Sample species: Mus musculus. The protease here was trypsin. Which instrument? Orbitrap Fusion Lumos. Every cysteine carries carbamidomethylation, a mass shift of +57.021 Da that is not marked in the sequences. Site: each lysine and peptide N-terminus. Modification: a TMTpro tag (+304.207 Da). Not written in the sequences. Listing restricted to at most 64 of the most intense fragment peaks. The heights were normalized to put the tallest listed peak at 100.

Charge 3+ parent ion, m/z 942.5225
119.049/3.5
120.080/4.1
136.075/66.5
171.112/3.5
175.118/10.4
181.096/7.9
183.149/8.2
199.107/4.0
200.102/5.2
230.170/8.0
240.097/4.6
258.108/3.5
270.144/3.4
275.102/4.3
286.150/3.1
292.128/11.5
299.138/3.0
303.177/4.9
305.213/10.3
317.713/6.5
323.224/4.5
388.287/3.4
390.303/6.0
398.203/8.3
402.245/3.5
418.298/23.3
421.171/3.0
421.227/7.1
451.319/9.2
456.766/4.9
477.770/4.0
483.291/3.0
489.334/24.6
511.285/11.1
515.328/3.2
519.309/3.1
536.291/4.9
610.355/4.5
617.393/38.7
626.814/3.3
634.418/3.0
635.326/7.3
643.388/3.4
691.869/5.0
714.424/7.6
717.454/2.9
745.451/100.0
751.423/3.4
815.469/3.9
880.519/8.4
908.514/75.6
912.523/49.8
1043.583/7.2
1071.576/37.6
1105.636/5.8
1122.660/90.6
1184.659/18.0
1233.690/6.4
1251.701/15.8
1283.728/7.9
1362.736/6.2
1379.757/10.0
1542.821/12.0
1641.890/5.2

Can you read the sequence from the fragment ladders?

Neutral mass 2824.546 Da (precursor m/z 942.5225, 3+).

y-ion series, C-terminus onward, starting at 19.018 (water plus a proton):
y1 175.118: +156.100 = R
y2 303.177: +128.059 = Q
y3 402.245: +99.068 = V
y4 515.328: +113.083 = L/I
y5 643.388: +128.060 = Q
y6 714.424: +71.036 = A
y7 815.469: +101.045 = T
y8 912.523: +97.054 = P
y10 1122.660: +210.137 = perhaps L/I + P (order unknown)
y11 1251.701: +129.041 = E
y12 1379.757: +128.056 = Q
y13 1542.821: +163.064 = Y
y14 1641.890: +99.069 = V
Last y -> MH+ (whole peptide): 1183.66 = an unassigned stretch

b ladder as read from the N-terminus, with a proton (1.007) as the base:
b1 418.298: +417.291 = L/I with the terminal +304.21
b2 489.334: +71.036 = A
b3 617.393: +128.059 = Q
b4 745.451: +128.058 = Q
b5 908.514: +163.063 = Y
b6 1071.576: +163.062 = Y
b7 1184.659: +113.083 = L/I
b8 1283.728: +99.069 = V

Sequence with mass gaps: LAQQYYLVYQE{210.137}PTAQLVQR. Mass does not tell L from I, so L stands for either.

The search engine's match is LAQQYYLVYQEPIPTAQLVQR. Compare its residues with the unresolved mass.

PI weighs 210.137, for the gap of 210.137.
Peptide mass: 2824.545 Da (calculated).

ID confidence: high
Peaks accounted for: immonium Y at 136.075, internal PT-CO at 171.112, y1 at 175.118, internal PT-H2O at 181.096, internal PT at 199.107, internal AQ at 200.102, internal QE-H2O at 240.097, internal QE at 258.108, internal PTA at 270.144, y2-NH3 at 286.150, internal QY at 292.128, y2 at 303.177, tag ion at 305.213, a1 at 390.303, internal PTAQ at 398.203, y3 at 402.245, b1 at 418.298, internal YQE at 421.171, y8 2+ at 456.766, b2 at 489.334, internal PTAQL at 511.285, y4 at 515.328, internal PTAQLV at 610.355, b3 at 617.393, y5 at 643.388, y6 at 714.424, a4 at 717.454, b4 at 745.451, y7 at 815.469, a5 at 880.519, b5 at 908.514, y8 at 912.523, a6 at 1043.583, b6 at 1071.576, y10-NH3 at 1105.636, y10 at 1122.660, b7 at 1184.659, y11-H2O at 1233.690, y11 at 1251.701, b8 at 1283.728, y12-NH3 at 1362.736, y12 at 1379.757, y13 at 1542.821, y14 at 1641.890